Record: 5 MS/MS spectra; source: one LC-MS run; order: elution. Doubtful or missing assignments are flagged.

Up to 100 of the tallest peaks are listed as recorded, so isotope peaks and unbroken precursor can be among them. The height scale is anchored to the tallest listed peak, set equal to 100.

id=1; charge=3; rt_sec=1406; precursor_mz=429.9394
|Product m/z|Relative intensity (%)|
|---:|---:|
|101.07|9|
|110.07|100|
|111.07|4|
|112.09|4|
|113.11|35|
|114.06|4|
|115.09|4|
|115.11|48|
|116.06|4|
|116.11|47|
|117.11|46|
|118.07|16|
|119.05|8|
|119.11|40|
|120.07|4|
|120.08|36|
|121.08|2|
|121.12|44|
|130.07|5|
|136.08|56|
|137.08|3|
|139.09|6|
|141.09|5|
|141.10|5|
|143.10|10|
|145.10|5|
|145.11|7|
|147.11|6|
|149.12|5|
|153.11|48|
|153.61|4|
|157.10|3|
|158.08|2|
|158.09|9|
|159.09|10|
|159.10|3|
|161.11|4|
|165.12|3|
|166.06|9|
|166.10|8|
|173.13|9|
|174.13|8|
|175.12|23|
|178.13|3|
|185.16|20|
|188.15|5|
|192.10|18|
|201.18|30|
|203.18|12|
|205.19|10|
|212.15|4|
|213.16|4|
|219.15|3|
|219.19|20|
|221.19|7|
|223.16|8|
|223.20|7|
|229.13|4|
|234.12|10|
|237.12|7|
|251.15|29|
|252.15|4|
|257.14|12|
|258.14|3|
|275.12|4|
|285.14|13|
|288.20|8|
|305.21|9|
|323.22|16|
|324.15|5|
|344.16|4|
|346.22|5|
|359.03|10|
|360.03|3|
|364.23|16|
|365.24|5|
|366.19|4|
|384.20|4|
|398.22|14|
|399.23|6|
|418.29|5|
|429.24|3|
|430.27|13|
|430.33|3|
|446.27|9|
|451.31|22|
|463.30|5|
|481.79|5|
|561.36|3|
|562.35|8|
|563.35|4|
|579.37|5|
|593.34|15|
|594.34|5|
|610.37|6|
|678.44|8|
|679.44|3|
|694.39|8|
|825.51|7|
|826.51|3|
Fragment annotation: 451.31 (y1), 579.37 (y2), 678.44 (y3), 825.51 (y4), 481.79 (y5(2+)), 213.16 (b2), 463.30 (b4), 610.37 (b5), 561.36 (y2-H2O), 562.35 (y2-NH3), 185.16 (a2), 364.23 (internal LLH), 384.20 (internal HFV), 398.22 (internal LHF), 101.07 (immonium Q), 110.07 (immonium H), 305.21 (cleaved tag), 113.11 (tag reporter), 115.11 (tag reporter), 116.11 (tag reporter), 117.11 (tag reporter), 119.11 (tag reporter), 121.12 (tag reporter), 111.07 (immonium H isotope), 365.24 (internal LLH isotope), 399.23 (internal LHF isotope), 563.35 (y2-NH3 isotope), 679.44 (y3 isotope), 826.51 (y4 isotope)
Putative IDs:
  VLLHFVQK[iTRAQ8plex] - 0.90
PTMs: an iTRAQ 8-plex tag on K8 | Share of listed intensity explained: 44% | Order taken from the database: V1-L2

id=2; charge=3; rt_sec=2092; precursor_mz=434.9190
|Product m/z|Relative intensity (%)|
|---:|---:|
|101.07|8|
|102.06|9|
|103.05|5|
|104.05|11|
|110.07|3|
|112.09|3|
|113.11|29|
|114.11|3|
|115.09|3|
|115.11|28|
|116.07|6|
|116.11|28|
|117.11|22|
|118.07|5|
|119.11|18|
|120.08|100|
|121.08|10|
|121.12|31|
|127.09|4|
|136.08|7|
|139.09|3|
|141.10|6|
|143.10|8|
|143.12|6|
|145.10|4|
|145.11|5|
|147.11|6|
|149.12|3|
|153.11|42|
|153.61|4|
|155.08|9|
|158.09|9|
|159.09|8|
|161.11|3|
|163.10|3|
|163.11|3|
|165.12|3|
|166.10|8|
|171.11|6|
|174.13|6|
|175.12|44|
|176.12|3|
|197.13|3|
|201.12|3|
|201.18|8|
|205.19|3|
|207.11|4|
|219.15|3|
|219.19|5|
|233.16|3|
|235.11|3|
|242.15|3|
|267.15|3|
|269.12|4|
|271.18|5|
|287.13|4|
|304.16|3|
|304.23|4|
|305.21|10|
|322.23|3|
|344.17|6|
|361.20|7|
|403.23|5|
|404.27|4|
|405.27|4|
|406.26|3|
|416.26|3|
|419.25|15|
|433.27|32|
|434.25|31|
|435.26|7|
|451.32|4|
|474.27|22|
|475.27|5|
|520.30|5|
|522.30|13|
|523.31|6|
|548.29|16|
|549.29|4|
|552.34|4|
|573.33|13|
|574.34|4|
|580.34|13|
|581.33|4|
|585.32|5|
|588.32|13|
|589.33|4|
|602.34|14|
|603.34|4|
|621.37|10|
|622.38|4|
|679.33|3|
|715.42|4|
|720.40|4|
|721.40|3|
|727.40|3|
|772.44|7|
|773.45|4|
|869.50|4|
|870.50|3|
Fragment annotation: 175.12 (y1), 304.16 (y2), 403.23 (y3), 474.27 (y4), 573.33 (y5), 720.40 (y6), 433.27 (b1), 580.34 (b2), 727.40 (b3), 158.09 (y1-NH3), 287.13 (y2-NH3), 552.34 (a2), 101.07 (immonium Q), 102.06 (immonium E), 112.09 (immonium R-NH3), 113.11 (tag reporter), 114.11 (tag reporter), 115.11 (tag reporter), 116.11 (tag reporter), 117.11 (tag reporter), 119.11 (tag reporter), 121.12 (tag reporter), 176.12 (y1 isotope), 475.27 (y4 isotope), 574.34 (y5 isotope)
Putative IDs:
  [iTRAQ8plex]-QFFVAVER as its M+3 isotope - 0.99
PTMs: an iTRAQ 8-plex tag on the N-terminus | Share of listed intensity explained: 38% | Order taken from the database: none

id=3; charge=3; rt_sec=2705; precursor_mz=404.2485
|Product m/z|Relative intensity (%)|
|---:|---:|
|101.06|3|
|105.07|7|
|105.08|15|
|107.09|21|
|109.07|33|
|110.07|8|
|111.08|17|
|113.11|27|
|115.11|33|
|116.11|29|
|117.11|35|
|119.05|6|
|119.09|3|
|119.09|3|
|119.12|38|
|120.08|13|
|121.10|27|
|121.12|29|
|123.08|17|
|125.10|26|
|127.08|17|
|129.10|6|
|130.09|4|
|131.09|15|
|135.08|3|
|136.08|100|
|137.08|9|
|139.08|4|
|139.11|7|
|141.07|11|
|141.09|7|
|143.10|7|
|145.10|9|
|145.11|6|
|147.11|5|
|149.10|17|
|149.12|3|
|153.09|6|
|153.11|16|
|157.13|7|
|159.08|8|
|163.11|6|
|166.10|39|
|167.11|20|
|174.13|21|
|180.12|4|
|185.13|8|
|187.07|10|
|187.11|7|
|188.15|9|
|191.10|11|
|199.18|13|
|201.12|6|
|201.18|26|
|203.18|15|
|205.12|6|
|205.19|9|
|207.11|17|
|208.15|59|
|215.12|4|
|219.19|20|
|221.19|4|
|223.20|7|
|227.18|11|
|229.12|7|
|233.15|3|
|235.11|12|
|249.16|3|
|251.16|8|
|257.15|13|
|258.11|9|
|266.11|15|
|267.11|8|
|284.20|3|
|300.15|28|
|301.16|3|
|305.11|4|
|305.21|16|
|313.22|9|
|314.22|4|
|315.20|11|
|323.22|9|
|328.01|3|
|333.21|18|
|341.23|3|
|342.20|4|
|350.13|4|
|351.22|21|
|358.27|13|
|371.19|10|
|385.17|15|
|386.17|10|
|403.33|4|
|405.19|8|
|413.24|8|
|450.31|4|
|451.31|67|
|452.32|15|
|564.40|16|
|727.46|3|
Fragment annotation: 451.31 (y1), 564.40 (y2), 727.46 (y3), 187.07 (b2), 300.15 (b3), 413.24 (b4), 159.08 (a2), 342.20 (internal DLI), 136.08 (immonium Y), 305.21 (cleaved tag), 113.11 (tag reporter), 115.11 (tag reporter), 116.11 (tag reporter), 117.11 (tag reporter), 119.12 (tag reporter), 121.10 (tag reporter), 121.12 (tag reporter), 137.08 (immonium Y isotope), 301.16 (b3 isotope), 452.32 (y1 isotope)
Putative IDs:
  ADLIAYLK[iTRAQ8plex] - 0.99
PTMs: an iTRAQ 8-plex tag on K8 | Share of listed intensity explained: 37% | Order taken from the database: A1-D2

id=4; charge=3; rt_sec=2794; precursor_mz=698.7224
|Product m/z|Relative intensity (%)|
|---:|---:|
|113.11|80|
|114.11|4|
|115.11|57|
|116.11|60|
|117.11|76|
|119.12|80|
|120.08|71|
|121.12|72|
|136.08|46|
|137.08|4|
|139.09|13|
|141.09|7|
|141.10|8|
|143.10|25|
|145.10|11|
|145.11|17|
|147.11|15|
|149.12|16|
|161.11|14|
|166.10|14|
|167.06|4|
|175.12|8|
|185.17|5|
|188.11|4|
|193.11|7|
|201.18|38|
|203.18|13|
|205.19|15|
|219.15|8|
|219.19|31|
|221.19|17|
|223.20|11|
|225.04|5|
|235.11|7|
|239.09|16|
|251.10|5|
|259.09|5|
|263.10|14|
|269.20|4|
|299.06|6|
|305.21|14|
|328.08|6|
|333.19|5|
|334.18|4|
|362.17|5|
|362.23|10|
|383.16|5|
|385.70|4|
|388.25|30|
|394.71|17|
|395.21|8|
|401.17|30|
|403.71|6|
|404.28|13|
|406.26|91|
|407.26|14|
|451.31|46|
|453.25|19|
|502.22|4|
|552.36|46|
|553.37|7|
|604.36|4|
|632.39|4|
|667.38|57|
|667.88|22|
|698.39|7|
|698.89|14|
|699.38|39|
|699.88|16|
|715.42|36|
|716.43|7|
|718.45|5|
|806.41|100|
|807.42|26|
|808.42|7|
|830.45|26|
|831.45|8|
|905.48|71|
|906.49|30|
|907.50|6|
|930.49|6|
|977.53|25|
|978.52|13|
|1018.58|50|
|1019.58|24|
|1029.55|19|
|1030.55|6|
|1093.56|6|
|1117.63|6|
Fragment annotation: -
Putative IDs: none found

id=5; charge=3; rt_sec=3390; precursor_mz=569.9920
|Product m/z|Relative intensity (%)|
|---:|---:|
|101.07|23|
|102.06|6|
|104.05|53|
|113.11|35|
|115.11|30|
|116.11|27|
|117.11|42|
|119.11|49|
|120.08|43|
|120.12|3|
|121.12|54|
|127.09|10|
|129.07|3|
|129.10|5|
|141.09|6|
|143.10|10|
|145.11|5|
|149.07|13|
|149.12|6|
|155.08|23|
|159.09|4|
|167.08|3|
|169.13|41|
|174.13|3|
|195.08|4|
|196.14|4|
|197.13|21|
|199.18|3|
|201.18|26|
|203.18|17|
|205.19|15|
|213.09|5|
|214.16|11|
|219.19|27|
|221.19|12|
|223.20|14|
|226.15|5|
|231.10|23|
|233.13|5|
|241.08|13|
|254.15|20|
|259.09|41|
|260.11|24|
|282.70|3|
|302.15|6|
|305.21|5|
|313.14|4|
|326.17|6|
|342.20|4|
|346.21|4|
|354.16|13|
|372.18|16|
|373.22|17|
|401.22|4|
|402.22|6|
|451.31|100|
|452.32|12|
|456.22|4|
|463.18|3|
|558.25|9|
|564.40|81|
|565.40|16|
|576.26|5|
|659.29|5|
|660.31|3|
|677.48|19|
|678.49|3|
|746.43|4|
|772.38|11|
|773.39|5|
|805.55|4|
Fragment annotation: 451.31 (y1), 564.40 (y2), 282.70 (y2(2+)), 677.48 (y3), 805.55 (y4), 259.09 (b2), 372.18 (b3), 576.26 (b5), 772.38 (b7), 241.08 (b2-H2O), 354.16 (b3-H2O), 558.25 (b5-H2O), 102.06 (a1), 231.10 (a2), 127.09 (internal GP-CO), 155.08 (internal GP), 169.13 (internal PV-CO), 197.13 (internal PV), 254.15 (internal GPV), 401.22 (internal FGPV), 456.22 (internal PVMQ), 101.07 (immonium Q), 104.05 (immonium M), 305.21 (cleaved tag), 113.11 (tag reporter), 115.11 (tag reporter), 116.11 (tag reporter), 117.11 (tag reporter), 119.11 (tag reporter), 120.12 (tag reporter), 121.12 (tag reporter), 452.32 (y1 isotope), 565.40 (y2 isotope)
Putative IDs:
  EEIFGPVMQILK[iTRAQ8plex] - 0.99
PTMs: an iTRAQ 8-plex tag on K12 | Share of listed intensity explained: 70% | Order taken from the database: F4-G5, P6-V7

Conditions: Enzyme: trypsin. Spectra were acquired on Q Exactive.